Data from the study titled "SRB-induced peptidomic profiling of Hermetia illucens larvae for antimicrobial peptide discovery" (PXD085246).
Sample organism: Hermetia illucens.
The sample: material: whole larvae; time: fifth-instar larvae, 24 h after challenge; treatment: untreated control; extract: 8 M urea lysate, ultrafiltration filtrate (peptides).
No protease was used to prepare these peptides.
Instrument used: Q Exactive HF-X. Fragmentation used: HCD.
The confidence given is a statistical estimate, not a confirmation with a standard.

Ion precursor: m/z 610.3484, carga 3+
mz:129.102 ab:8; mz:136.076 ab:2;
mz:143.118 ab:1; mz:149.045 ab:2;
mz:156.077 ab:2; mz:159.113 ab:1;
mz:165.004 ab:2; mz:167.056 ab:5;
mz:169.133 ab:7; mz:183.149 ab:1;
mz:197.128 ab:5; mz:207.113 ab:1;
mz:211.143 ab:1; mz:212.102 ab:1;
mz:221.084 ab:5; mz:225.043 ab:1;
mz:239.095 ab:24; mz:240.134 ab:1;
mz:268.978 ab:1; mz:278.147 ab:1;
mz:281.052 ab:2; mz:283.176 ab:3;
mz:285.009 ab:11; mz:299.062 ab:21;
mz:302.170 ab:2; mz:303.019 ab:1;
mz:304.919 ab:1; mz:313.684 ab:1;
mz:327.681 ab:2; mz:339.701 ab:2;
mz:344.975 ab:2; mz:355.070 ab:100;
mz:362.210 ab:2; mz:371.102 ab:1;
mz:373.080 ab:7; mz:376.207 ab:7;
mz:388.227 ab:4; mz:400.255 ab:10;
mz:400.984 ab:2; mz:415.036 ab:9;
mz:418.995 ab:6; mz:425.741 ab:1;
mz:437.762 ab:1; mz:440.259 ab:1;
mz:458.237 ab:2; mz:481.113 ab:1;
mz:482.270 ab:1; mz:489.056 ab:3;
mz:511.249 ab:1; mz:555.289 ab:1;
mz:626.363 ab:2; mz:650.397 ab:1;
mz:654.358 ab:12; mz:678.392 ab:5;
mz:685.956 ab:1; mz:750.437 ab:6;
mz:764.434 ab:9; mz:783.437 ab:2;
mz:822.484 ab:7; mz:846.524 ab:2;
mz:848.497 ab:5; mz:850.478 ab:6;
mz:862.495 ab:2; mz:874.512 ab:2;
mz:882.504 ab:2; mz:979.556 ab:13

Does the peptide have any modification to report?
None to report.

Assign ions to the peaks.
159.11 is a2 | 278.15 is b5^2+ | 302.17 is y3 | 327.68 is b6^2+ | 376.21 is b7^2+ | 425.74 is b8^2+ | 458.24 is b4 | 555.29 is b5 | 626.36 is a6 | 654.36 is b6 | 764.43 is b14^2+ | 783.44 is y7 | 822.48 is a8 | 850.48 is b8 | 862.50 is b16^2+ | 882.50 is y8 | 979.56 is y9

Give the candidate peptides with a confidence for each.
SVDRPVPVPVERPVPVS
ID confidence: 0.99

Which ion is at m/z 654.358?
For m/z 654.358, the assignment is b6: the first 6 residues (SVDRPV), charge 1+.